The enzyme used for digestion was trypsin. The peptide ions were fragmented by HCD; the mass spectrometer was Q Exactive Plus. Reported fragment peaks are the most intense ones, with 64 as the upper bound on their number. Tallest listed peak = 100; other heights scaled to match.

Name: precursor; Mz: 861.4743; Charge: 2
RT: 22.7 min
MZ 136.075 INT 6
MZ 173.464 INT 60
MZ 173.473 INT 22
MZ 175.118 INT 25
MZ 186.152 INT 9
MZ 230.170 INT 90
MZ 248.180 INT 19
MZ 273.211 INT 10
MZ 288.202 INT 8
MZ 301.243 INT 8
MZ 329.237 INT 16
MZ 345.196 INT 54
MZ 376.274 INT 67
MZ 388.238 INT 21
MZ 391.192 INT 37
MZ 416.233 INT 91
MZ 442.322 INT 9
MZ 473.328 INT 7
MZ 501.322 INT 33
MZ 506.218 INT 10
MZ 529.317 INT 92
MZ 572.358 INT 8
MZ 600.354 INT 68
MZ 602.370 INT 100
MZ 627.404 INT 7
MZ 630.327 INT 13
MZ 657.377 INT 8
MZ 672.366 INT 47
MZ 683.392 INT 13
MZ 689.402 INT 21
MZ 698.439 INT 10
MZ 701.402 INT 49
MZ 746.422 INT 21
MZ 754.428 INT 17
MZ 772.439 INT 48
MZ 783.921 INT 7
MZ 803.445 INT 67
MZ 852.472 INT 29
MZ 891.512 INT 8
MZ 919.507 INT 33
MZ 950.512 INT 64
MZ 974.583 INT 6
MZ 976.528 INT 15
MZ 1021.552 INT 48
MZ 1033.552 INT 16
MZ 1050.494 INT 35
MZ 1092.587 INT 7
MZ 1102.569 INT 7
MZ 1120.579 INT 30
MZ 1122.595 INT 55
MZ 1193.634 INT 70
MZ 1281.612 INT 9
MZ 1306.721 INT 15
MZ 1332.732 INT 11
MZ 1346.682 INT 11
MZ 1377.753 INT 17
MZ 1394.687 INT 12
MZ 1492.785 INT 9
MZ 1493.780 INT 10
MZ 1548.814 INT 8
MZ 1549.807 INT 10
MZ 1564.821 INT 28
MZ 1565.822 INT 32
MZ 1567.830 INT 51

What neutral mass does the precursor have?
M = (m/z − 1.00728) × 2 = 1720.934 Da.

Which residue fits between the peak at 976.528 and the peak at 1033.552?
The gap comes to 57.024. The residue that fits is glycine (G), residue mass 57.021.

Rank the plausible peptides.
[TMT6plex]-DAIATAFGGSPEK[TMT6plex] [0.99]

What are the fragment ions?
230.170 = whole tag, 345.196 = b1, 376.274 = y1, 388.238 = a2, 416.233 = b2, 501.322 = a3, 529.317 = b3, 572.358 = a4, 600.354 = b4, 602.370 = y3, 683.392 = b5-H2O, 689.402 = y4, 701.402 = b5, 746.422 = y5, 754.428 = b6-H2O, 772.439 = b6, 803.445 = y6, 852.472 = precursor-H2O++, 891.512 = a7, 919.507 = b7, 950.512 = y7, 976.528 = b8, 1021.552 = y8, 1033.552 = b9, 1092.587 = a10, 1102.569 = b10-H2O, 1120.579 = b10, 1122.595 = y9, 1193.634 = y10, 1306.721 = y11, 1346.682 = b12, 1377.753 = y12